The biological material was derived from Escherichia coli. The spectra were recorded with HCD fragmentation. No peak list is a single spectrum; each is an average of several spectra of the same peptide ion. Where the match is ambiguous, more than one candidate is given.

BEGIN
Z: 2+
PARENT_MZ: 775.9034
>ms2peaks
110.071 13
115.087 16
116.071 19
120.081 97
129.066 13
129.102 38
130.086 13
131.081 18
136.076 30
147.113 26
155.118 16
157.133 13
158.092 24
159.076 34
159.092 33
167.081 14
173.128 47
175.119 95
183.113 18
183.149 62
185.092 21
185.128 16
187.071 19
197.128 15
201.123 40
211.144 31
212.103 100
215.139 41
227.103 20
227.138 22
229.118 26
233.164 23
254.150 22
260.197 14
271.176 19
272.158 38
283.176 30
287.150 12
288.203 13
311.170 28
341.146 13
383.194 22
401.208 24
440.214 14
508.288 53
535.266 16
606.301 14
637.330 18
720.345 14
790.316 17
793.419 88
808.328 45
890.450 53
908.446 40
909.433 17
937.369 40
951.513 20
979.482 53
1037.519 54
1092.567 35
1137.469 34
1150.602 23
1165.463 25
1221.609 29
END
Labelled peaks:
ion	m/z
y1	175.119
y5	535.266
y6	606.301
y7	720.345
y9	890.450
y10	1037.519
y11	1150.602
b2	159.076
b3	272.158
y1-NH3	158.092
b3-H2O	254.150
b4-H2O	383.194
a2	131.081
imm. F	120.081
Putative peptide: SALELFLGNAGTAMR
Posterior probability: 99%
Mods: none
Calculated monoisotopic mass: 1549.7923 Da
Share of listed intensity explained: 27%
Bonds covered: 9 of 14